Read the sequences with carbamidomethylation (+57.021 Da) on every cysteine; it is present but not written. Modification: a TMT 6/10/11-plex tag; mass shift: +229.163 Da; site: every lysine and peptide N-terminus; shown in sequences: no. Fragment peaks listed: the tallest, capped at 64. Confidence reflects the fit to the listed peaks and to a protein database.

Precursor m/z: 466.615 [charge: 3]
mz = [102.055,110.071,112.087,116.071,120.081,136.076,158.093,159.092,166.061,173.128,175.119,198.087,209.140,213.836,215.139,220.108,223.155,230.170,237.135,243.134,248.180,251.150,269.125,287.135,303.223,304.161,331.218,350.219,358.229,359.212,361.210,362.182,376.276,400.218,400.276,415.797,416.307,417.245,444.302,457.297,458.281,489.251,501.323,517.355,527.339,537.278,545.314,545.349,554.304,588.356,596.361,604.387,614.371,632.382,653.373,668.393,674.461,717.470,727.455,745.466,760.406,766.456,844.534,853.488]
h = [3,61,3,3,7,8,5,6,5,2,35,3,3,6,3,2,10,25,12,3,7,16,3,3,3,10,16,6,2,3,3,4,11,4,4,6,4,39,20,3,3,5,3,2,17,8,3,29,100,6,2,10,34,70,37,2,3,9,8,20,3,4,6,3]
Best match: TLTSIVHLER
Certainty: very high
Calculated monoisotopic mass: 1396.8241 Da | Explained intensity: 84% | Bonds covered: 9 of 9 | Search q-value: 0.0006 | Protein: E3 ubiquitin-protein ligase HUWE1 (HUWE1, Q7Z6Z7) | Taxon: Homo sapiens | Residues whose order the peaks leave open: none
Peaks accounted for: 102.055: immonium E, 110.071: immonium H, 112.087: immonium R-NH3, 158.093: y_1-NH3, 175.119: y_1, 209.140: int VH-CO, 215.139: int LT, 223.155: int HL-CO, 230.170: cleaved tag, 237.135: int VH, 243.134: int LE, 251.150: int HL, 287.135: y_2-NH3, 303.223: a_1, 304.161: y_2, 331.218: b_1, 350.219: int IVH, 400.218: y_3-NH3, 416.307: a_2, 417.245: y_3, 444.302: b_2, 517.355: a_3, 527.339: b_3-H2O, 537.278: y_4-NH3, 545.349: b_3, 554.304: y_4, 604.387: a_4, 614.371: b_4-H2O, 632.382: b_4, 653.373: y_5, 717.470: a_5, 727.455: b_5-H2O, 745.466: b_5, 766.456: y_6, 844.534: b_6, 853.488: y_7

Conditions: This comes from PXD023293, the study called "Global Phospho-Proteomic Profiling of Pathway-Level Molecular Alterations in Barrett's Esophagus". organism=Homo sapiens. The sample: material: esophageal biopsy; multiplexed: Barrett's esophagus, paired adjacent normal and non-Barrett's control biopsies. The proteins had been digested by trypsin. The mass spectrometer was Q Exactive HF-X. The software merged each recognised isotope cluster into one peak at charge 1.